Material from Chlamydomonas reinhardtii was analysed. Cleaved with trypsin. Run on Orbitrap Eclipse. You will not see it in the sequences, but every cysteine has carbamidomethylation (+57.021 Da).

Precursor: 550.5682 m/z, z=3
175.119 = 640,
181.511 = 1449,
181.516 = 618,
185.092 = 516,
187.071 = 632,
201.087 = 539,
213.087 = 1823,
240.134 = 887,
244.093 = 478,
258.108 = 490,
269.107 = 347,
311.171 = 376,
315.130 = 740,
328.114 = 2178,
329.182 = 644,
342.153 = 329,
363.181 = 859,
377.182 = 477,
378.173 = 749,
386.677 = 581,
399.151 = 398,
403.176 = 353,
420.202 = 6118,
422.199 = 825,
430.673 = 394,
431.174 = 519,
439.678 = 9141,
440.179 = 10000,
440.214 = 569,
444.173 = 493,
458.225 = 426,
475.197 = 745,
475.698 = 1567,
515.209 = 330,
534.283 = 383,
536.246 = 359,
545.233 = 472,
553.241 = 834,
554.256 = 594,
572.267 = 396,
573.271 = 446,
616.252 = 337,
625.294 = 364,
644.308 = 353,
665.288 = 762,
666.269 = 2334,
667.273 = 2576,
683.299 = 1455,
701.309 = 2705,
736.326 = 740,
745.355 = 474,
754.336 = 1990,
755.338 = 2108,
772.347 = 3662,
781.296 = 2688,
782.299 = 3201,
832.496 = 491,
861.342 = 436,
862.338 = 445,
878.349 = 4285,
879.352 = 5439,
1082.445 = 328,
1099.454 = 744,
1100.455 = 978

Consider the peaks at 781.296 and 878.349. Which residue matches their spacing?
The separation is 97.053, consistent with proline (P) at residue mass 97.053.

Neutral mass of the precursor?
M = (m/z − 1.00728) × 3 = 1648.683 Da.

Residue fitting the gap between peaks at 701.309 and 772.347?
It works out to 71.038, which fits alanine (A) (residue mass 71.037).

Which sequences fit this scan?
EKAEGGEAPDDMGGMR
How sure: very high, 99%
Lower-ranked matches: none

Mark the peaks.
y1 at 175.119, int. PD-CO at 185.092, int. EG at 187.071, int. AE at 201.087, int. PD at 213.087, b2-H2O at 240.134, int. EGG at 244.093, int. AEG at 258.108, b3-H2O at 311.171, int. AEGG at 315.130, int. PDD at 328.114, b3 at 329.182, b7-H2O^2 at 342.153, y3 at 363.181, b8^2 at 386.677, int. APDD at 399.151, y4-NH3 at 403.176, y4 at 420.202, y8-H2O^2 at 430.673, y8^2 at 439.678, y8^2 M+1 at 440.179, b4-H2O at 440.214, b4 at 458.225, y9^2 at 475.197, b6-H2O at 554.256, b6 at 572.267, y6 at 666.269, b7-H2O at 683.299, b7 at 701.309, b8-H2O at 754.336, b8 at 772.347, y7 at 781.296, y8 at 878.349, b11 at 1099.454, b11 M+1 at 1100.455

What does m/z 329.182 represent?
The ion observed at m/z 329.182 is b3. It represents the first 3 residues (EKA), charge 1+.

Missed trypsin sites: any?
1: after K2.

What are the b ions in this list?
b3, b4, b6, b7, b8 and b11.

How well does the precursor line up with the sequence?
Calc. m/z 550.5680, error +0.4 ppm.